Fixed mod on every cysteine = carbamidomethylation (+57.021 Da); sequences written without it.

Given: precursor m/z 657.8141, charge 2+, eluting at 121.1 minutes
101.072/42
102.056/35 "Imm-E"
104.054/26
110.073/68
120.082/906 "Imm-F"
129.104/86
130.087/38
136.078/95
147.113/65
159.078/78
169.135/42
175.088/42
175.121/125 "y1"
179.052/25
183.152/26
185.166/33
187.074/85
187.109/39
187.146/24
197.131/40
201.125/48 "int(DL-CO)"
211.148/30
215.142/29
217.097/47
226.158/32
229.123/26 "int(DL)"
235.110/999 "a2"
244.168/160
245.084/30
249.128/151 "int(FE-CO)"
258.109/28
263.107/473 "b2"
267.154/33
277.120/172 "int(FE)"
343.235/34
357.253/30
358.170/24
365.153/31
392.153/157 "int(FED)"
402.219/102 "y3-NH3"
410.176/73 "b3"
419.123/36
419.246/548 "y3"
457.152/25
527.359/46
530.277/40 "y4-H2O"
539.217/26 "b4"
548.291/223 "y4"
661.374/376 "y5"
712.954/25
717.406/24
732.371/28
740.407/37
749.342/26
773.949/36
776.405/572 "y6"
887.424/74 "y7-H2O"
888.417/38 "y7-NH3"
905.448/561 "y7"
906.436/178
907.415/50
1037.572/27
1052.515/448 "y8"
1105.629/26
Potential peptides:
#1 DFFEDLEPFR (confidence 0.99)
Modifications: none
Monoisotopic mass: 1313.5928 Da
Explained intensity: 76%
Protein match: Calnexin (CANX, P27824)
Protein positions: 406-415
Protein's organism: Homo sapiens
Peptide ends: one end was not made by the enzyme
Stretches of unproven order: D1-F2, P8-F9

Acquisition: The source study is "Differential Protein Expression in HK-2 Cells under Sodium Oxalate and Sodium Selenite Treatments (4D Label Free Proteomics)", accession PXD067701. The sample was prepared from Homo sapiens. Recorded for this sample: strain: HK-2; material: cells; treatment: sodium oxalate. Cleaved with trypsin. MS2 spectra: HCD, acquired on Q Exactive.